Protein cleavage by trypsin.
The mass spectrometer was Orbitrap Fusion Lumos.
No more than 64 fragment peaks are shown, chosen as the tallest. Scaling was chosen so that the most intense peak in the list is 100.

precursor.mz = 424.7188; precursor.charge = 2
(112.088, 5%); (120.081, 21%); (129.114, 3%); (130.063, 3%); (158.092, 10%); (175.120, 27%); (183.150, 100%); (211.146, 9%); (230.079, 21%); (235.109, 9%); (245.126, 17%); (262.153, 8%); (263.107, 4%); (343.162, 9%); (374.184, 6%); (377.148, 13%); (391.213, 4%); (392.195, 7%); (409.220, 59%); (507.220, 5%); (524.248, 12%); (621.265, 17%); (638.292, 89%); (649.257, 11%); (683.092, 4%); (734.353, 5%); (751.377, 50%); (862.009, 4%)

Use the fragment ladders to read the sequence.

Precursor m/z 424.7188, charge 2+, neutral mass 847.423 Da.

Take water plus a proton (19.018) as the start and read the y series from the C-terminus:
y1 175.120: +156.102 = R
y2 262.153: +87.033 = S
y3 409.220: +147.067 = F
y4 524.248: +115.028 = D
y5 638.292: +114.044 = N
y6 751.377: +113.085 = L/I
Spacing between the final y ion and MH+: 97.05 = P

It matches PINDFSR, which is 847.419 Da by calculation. Telling L from I takes more than these masses.

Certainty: very high, 99%
Ions assigned: y1 (175.120), y2 (262.153), y3 (409.220), y4 (524.248), y5 (638.292), y6 (751.377), b2 (211.146), y1-NH3 (158.092), y2-NH3 (245.126), y3-H2O (391.213), y3-NH3 (392.195), y4-NH3 (507.220), y5-NH3 (621.265), y6-NH3 (734.353), a2 (183.150), internal ND (230.079), internal FS (235.109), internal IND (343.162), internal NDF (377.148), imm. R-NH3 (112.088), imm. F (120.081), imm. R (129.114)